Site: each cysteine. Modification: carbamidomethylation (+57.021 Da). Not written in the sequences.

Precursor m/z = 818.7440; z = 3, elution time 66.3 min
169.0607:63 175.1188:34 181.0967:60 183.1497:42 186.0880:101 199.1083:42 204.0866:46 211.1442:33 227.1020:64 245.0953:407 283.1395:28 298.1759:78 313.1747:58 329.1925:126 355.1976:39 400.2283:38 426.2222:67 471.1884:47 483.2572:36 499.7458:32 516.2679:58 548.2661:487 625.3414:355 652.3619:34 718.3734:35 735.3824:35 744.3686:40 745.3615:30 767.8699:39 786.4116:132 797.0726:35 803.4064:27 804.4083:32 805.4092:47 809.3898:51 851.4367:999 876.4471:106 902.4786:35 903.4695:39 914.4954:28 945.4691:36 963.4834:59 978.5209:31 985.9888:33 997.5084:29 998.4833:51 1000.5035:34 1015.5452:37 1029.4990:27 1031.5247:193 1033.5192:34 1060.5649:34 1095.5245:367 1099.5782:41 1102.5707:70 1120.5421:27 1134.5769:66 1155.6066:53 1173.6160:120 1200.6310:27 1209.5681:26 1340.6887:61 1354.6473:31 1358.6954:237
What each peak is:
* 175.1188 = y1
* 329.1925 = y3
* 400.2283 = y4
* 625.3414 = y6
* 313.1747 = y6^2+
* 851.4367 = y8
* 426.2222 = y8^2+
* 998.4833 = y9
* 499.7458 = y9^2+
* 1095.5245 = y10
* 548.2661 = y10^2+
* 1354.6473 = y13
* 985.9888 = y18^2+
* 1029.4990 = y19^2+
* 1134.5769 = y21^2+
* 186.0880 = b2
* 283.1395 = b3
* 483.2572 = b5
* 1000.5035 = b9
* 1099.5782 = b10
* 1200.6310 = b11
* 1358.6954 = b13
* 963.4834 = b18^2+
* 1031.5247 = y10-64
* 516.2679 = y10-64^2+
* 1102.5707 = y11-64
* 997.5084 = y19-64^2+
* 169.0607 = b2-17
* 1340.6887 = b13-18
* 797.0726 = precursor-64^3+
* 183.1497 = int. PL-28
* 199.1083 = int. PE-28
* 211.1442 = int. PL
* 227.1020 = int. PE
* 245.0953 = int. PM[Oxidation]
* 298.1759 = int. PLS
* 355.1976 = int. PEK
* 471.1884 = int. PM[Oxidation]PE
* 652.3619 = int. PLSPEK
* 718.3734 = int. PEKYVT
Top candidate: GQPLSPEKYVTSAPM[Oxidation]PEPQAPGR selected as M+1, fairly confident
Modified residues: oxidation on M15 | Formula: C107H169N29O35S | Calculated mass: 2452.2057 Da | Explained intensity: 80% | Residues the ladder does not order: G1-Q2, P6-Y9, S12-A13, P16-E17, P21-G22

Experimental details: The proteins were cleaved with trypsin.